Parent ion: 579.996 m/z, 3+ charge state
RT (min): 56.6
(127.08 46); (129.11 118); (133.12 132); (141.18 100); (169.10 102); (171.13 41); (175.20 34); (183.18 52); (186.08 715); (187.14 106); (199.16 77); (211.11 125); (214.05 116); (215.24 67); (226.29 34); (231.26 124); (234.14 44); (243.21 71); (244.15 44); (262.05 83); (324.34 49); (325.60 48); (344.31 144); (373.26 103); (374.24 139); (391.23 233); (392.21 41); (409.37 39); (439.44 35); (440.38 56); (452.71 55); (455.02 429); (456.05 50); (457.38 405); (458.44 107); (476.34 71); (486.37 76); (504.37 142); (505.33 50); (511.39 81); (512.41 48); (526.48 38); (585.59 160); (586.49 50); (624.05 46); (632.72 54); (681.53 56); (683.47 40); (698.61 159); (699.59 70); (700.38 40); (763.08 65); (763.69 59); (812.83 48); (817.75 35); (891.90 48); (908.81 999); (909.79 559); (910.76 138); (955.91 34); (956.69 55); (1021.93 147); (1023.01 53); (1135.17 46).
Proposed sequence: NVC[Carbamidomethyl]TELLPLIKPQGR, 99%
PTMs: carbamidomethylation on C3
Calculated monoisotopic mass: 1736.9607 Da
Share of listed intensity explained: 56%
Backbone bonds with an ion: 9 of 14
Neutral mass: 1736.966 Da
Order not fixed by the main ion series: T4-L6, P8-L9, P12-G14
Fragment matches: 175.20 -> y(1) | 186.08 -> a(2) | 374.24 -> b(3) | 439.44 -> y(4)-H2O | 440.38 -> y(4)-NH3 | 455.02 -> y(8)²⁺ | 457.38 -> y(4) | 458.44 -> y(4) iso1 | 511.39 -> y(9)²⁺ | 585.59 -> y(5) | 698.61 -> y(6) | 699.59 -> y(6) iso1 | 763.08 -> y(13)²⁺ | 812.83 -> y(14)²⁺ | 908.81 -> y(8) | 909.79 -> y(8) iso1 | 1021.93 -> y(9) | 1023.01 -> y(9) iso1

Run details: The sample under study is from Sus scrofa domesticus. Sample details: strain: Yorkshire; material: seminal plasma extracellular vesicles; extract: ultracentrifugation-isolated vesicles, urea lysis, FASP trypsin digest. The proteins had been digested by trypsin. Which instrument and fragmentation? Orbitrap Fusion and HCD. Expect fragment mass errors of up to 0.5 m/z.